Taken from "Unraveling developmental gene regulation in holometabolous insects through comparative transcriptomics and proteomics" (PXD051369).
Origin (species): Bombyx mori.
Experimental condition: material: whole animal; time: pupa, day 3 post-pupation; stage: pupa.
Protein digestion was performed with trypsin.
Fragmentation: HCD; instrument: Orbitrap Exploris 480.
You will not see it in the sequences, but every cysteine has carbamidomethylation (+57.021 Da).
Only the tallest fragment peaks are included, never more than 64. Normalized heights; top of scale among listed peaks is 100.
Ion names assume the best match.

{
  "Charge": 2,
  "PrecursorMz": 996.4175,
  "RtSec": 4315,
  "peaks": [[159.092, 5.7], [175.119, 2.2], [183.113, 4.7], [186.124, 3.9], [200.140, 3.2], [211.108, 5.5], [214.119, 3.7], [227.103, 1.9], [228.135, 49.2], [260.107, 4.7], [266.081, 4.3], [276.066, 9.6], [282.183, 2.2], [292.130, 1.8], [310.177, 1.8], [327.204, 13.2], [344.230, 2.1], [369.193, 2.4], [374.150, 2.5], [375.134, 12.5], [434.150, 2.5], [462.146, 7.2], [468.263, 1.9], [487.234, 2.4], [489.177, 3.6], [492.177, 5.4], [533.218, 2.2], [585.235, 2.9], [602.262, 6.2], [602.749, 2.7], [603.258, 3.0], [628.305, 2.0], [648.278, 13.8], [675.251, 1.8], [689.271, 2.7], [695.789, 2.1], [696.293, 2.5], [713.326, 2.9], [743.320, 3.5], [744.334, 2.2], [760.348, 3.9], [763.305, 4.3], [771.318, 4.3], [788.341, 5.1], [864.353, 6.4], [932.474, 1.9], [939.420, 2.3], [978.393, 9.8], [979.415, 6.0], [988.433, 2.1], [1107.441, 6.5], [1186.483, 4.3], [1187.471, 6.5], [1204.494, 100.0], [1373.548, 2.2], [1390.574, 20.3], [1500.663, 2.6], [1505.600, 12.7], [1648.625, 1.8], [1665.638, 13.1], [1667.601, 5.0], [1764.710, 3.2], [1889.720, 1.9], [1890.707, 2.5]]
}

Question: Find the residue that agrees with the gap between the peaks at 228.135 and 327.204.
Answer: Subtraction gives 99.069, which matches the residue mass of valine (V) (99.068).

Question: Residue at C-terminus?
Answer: That is serine (S).

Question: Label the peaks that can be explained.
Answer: 266.081 [y2 +CS] | 492.177 [y4 +PE] | 648.278 [y5 +R] | 763.305 [y6 +D] | 864.353 [y7 +T] | 978.393 [y8 +N] | 1107.441 [y9 +E] | 1204.494 [y10 +P] | 602.749 [y10²⁺] | 1390.574 [y11 +W] | 695.789 [y11²⁺] | 1505.600 [y12 +D] | 1665.638 [y13 +C] | 1764.710 [y14 +V] | 228.135 [b2 +LN] | 327.204 [b3 +V] | 487.234 [b4 +C] | 602.262 [b5 +D] | 788.341 [b6 +W] | 1500.663 [b12] | 1186.483 [y10-H2O] | 1187.471 [y10-NH3] | 1373.548 [y11-NH3] | 211.108 [b2-NH3] | 310.177 [b3-NH3] | 585.235 [b5-NH3] | 771.318 [b6-NH3] | 200.140 [a2] | 760.348 [a6] | 186.124 [internal NV-CO] | 214.119 [internal NV] | 227.103 [internal PE] | 260.107 [internal VC] | 276.066 [internal CD] | 374.150 [internal NVC] | 375.134 [internal VCD] | 462.146 [internal CDW] | 489.177 [internal NVCD] | 713.326 [internal PENTDR] | 159.092 [immonium W] | 696.293 [y11²⁺+i]

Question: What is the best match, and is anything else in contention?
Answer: LNVCDWPENTDRPECS, very strong